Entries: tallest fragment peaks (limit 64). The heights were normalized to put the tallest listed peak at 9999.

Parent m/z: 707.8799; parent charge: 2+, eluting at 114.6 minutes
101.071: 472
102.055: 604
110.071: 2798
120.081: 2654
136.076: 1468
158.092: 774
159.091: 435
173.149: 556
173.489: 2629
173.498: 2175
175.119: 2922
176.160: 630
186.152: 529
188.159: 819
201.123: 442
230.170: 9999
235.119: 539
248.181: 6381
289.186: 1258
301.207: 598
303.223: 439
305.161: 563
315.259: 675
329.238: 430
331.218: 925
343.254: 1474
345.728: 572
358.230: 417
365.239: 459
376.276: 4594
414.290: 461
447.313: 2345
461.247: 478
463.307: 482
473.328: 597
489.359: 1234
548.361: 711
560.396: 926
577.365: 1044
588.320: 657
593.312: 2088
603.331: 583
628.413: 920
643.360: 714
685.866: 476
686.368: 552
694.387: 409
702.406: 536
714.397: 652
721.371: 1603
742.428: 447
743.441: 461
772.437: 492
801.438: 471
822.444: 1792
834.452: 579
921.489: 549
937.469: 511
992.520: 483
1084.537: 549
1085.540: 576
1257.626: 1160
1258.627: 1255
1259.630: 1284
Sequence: [+229.1629]-TFDQISATFR (secure)
Modified residues: a TMT 6/10/11-plex tag on the N-terminus
Formula: C61[13C]4H100N15[15N]O19
Theoretical neutral mass: 1413.7455 Da
Error: -0.2 ppm
Intensity explained: 36%
Bonds covered: 8 of 9
Stretches of unproven order: T8-F9
Ions assigned:
ion	m/z
tag ion	230.170
y1	175.119
imm F	120.081
b3	593.312
y7	822.444
b4	721.371
b1	331.218
y1-NH3	158.092
b5	834.452
y9 isotope	1085.540
y2-NH3	305.161
y9	1084.537
b6	921.489
y8	937.469
b7	992.520
imm Q	101.071
a1	303.223
y6	694.387

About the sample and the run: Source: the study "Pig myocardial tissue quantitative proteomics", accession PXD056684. Sample origin: Sus scrofa domesticus. The sample: strain: Large White; material: myocardial tissue. The proteins had been digested by trypsin. Run on Orbitrap Fusion, fragmented with HCD.